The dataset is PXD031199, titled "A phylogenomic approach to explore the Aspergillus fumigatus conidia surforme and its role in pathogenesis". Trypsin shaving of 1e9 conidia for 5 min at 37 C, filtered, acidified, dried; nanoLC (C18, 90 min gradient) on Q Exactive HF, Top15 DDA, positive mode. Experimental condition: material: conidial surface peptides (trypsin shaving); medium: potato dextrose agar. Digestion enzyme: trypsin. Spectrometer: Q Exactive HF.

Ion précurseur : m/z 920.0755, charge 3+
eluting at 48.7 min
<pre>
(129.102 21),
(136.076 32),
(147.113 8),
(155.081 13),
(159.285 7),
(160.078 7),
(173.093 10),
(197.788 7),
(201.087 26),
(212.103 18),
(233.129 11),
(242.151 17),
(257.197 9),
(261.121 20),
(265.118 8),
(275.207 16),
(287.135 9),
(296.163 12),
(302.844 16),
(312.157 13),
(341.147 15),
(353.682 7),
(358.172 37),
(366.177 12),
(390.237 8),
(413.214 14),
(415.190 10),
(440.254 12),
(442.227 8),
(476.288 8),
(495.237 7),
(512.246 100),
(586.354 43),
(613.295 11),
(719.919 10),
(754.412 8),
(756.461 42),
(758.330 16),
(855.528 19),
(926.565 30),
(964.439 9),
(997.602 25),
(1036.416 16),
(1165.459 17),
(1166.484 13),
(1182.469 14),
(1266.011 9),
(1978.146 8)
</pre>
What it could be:
* [Formyl]-RLDESEYDEKVEYSNPYTPGPNQ - 0.35
* anything else - 0.65
Precursor neutral mass: 2757.205 Da
Peak assignments:
<pre>
(129.102 21) <n/a>,
(136.076 32) <imm. Y>,
(147.113 8) <n/a>,
(155.081 13) <n/a>,
(159.285 7) <n/a>,
(160.078 7) <n/a>,
(173.093 10) <n/a>,
(197.788 7) <n/a>,
(201.087 26) <n/a>,
(212.103 18) <n/a>,
(233.129 11) <n/a>,
(242.151 17) <n/a>,
(257.197 9) <n/a>,
(261.121 20) <y2>,
(265.118 8) <n/a>,
(275.207 16) <n/a>,
(287.135 9) <n/a>,
(296.163 12) <n/a>,
(302.844 16) <n/a>,
(312.157 13) <n/a>,
(341.147 15) <y3-NH3>,
(353.682 7) <n/a>,
(358.172 37) <y3>,
(366.177 12) <int(PGPN)>,
(390.237 8) <n/a>,
(413.214 14) <b3>,
(415.190 10) <y4>,
(440.254 12) <n/a>,
(442.227 8) <n/a>,
(476.288 8) <n/a>,
(495.237 7) <n/a>,
(512.246 100) <y5>,
(586.354 43) <n/a>,
(613.295 11) <y6>,
(719.919 10) <n/a>,
(754.412 8) <n/a>,
(756.461 42) <n/a>,
(758.330 16) <b6>,
(855.528 19) <n/a>,
(926.565 30) <n/a>,
(964.439 9) <n/a>,
(997.602 25) <n/a>,
(1036.416 16) <b8>,
(1165.459 17) <b9>,
(1166.484 13) <n/a>,
(1182.469 14) <n/a>,
(1266.011 9) <n/a>,
(1978.146 8) <n/a>
</pre>